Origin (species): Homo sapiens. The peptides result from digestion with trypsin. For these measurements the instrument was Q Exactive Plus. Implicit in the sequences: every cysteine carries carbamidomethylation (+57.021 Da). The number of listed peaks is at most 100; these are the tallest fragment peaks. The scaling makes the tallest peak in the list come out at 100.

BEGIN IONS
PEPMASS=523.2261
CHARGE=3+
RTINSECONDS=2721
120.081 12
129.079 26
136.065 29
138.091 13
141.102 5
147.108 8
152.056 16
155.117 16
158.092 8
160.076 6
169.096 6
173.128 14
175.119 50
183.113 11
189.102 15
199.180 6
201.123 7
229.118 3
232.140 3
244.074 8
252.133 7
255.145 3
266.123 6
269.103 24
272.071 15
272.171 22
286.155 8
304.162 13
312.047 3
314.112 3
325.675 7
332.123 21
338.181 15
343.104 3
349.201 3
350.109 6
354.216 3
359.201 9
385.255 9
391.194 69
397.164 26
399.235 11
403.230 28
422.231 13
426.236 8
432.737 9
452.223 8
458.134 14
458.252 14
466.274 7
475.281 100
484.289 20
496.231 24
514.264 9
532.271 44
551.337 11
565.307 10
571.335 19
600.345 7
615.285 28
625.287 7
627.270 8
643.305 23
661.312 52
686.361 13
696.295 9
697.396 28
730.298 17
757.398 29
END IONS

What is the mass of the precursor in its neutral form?
The m/z less the proton mass (1.00728), all multiplied by 3, is 1566.656 Da.

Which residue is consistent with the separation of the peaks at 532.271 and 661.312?
Between the peaks lies a gap of 129.041, matching glutamate (E), for which the residue mass is 129.043.

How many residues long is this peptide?
Its length is 12 residues.

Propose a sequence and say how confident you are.
MHQVMS(+79.97)IEEVER (confidence 0.99)

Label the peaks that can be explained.
158.092 [y1-NH3] | 175.119 [y1] | 269.103 [b2] | 304.162 [y2] | 397.164 [b3] | 403.230 [y3] | 496.231 [b4] | 514.264 [y4-H2O] | 532.271 [y4] | 627.270 [b5] | 643.305 [y5-H2O] | 661.312 [y5] | 696.295 [b6-H3PO4]

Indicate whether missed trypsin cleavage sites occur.
No missed cleavages.

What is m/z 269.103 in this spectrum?
The ion at m/z 269.103 is b2, corresponding to the first 2 residues (MH), charge 1+.

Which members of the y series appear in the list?
y1, y2, y3, y4 and y5.